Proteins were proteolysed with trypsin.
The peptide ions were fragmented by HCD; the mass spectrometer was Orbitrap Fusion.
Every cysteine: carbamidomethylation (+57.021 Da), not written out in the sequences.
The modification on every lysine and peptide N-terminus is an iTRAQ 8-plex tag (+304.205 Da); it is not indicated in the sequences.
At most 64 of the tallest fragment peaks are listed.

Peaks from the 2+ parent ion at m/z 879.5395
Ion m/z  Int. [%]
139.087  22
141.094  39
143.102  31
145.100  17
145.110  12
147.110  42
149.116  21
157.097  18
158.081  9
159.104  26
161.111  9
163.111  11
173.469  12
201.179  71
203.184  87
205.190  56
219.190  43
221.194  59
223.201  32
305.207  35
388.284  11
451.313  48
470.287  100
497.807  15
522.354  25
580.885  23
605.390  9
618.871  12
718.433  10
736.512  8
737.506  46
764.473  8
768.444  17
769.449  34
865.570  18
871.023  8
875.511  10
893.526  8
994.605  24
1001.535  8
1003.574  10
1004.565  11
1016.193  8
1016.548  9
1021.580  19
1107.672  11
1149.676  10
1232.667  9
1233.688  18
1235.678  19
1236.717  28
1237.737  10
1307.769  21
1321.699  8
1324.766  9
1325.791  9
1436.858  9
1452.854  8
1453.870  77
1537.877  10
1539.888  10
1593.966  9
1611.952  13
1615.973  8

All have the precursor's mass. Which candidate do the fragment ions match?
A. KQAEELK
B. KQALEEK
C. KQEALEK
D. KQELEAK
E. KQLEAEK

KQELEAK, candidate D. Matched fragment ions of the b and y series: 6 for A, 6 for B, 8 for C, 11 for D and 6 for E.

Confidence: 0.95
Fragment matches:
451.313	y1
522.354	y2
764.473	y4
893.526	y5
1021.580	y6
737.506	b1
865.570	b2
994.605	b3
1107.672	b4
1236.717	b5
618.871	b5++
1307.769	b6
875.511	y5-H2O
1003.574	y6-H2O
1004.565	y6-NH3
871.023	p-NH3++